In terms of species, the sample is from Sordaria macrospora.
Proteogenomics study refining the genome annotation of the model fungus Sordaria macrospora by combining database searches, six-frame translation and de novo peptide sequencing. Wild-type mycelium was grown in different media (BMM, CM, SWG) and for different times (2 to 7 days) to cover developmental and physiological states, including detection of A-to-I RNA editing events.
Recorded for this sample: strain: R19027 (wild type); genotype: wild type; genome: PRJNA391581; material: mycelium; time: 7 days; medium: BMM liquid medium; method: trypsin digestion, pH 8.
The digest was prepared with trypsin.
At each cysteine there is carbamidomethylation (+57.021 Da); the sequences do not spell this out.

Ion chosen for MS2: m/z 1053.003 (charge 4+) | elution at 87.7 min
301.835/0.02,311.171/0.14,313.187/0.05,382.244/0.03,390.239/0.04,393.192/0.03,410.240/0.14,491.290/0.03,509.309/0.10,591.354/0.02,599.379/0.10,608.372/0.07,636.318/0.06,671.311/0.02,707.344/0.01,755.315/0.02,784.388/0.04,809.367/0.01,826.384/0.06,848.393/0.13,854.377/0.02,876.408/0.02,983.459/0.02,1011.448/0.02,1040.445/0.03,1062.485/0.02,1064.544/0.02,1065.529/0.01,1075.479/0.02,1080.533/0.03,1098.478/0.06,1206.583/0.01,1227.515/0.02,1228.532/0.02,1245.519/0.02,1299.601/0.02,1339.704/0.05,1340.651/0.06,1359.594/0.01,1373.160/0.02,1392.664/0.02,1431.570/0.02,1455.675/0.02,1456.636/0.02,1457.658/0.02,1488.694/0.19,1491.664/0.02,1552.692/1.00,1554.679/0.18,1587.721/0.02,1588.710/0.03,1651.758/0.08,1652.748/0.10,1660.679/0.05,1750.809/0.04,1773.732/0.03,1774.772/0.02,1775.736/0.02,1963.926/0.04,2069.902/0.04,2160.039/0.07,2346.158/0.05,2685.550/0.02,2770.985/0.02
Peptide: IYLTQDEFGLDSHNTEWPVNVVVPDIESYPDKDM(+15.99)AR (90%)
PTMs: oxidation on M34
Chemical formula: C187H278N46O63S
Monoisotopic mass: 4207.9685 Da
Intensity explained: 70%
Backbone bonds with an ion: 15 of 35
Taxon: Sordaria macrospora
Residues whose order the peaks leave open: I1-L3, Q5-D11, S12-E16, P18-V19, N20-V21, P24-I26, P30-D31, K32-D33, M34-R36
Explained peaks:
  311.171 int(PVN)
  313.187 int(VNV)
  390.239 b3
  393.192 y3
  410.240 int(PVNV)
  491.290 b4
  509.309 int(PVNVV)
  608.372 int(PVNVVV)
  636.318 y5
  784.388 y7-CH4SO
  826.384 y14 2+
  848.393 y7
  1011.448 y8
  1080.533 y19 2+
  1098.478 y9
  1227.515 y10
  1457.658 y25 2+
  1488.694 y13-CH4SO
  1552.692 y13
  1651.758 y14
  1652.748 y14 M+1
  1750.809 y15
  1963.926 y17
  2160.039 y19
  2346.158 y20